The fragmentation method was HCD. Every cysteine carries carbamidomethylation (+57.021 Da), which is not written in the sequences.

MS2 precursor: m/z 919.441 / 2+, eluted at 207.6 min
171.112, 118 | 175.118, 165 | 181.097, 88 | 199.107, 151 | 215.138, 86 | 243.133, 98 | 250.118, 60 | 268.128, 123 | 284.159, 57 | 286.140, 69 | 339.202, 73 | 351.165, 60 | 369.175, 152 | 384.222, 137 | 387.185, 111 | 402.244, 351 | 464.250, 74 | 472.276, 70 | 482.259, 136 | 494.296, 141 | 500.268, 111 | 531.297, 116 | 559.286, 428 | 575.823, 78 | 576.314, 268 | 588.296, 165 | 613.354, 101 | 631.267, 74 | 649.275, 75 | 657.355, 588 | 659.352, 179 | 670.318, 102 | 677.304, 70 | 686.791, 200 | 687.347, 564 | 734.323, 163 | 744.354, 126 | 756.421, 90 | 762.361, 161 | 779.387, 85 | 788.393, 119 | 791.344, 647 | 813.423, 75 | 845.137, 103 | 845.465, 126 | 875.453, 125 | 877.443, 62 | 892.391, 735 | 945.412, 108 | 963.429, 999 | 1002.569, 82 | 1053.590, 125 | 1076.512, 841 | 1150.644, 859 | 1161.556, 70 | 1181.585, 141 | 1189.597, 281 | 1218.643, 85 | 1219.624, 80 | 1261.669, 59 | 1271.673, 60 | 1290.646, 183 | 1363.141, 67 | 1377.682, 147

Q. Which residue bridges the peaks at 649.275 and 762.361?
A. The two peaks differ by 113.086; this matches leucine or isoleucine (L/I), residue mass 113.084.

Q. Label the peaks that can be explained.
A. 171.112: internal AV | 175.118: y1 | 181.097: internal PT-H2O | 199.107: internal PT | 215.138: internal TL | 268.128: internal PTS-H2O | 286.140: internal PTS | 387.185: internal PTST | 402.244: y4 | 500.268: internal PTSTL | 613.354: internal PTSTLL | 631.267: b6-H2O | 649.275: b6 | 677.304: y6 | 734.323: y7 | 744.354: b7-H2O | 762.361: b7 | 779.387: y16-H2O 2+ | 788.393: y16 2+ | 791.344: y8 | 875.453: b8 | 892.391: y9 | 945.412: y10-H2O | 963.429: y10 | 1076.512: y11 | 1189.597: y12 | 1290.646: y13 | 1377.682: y14

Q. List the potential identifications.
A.
#1 FDPTSTLLATGGCDGAVR (0.99)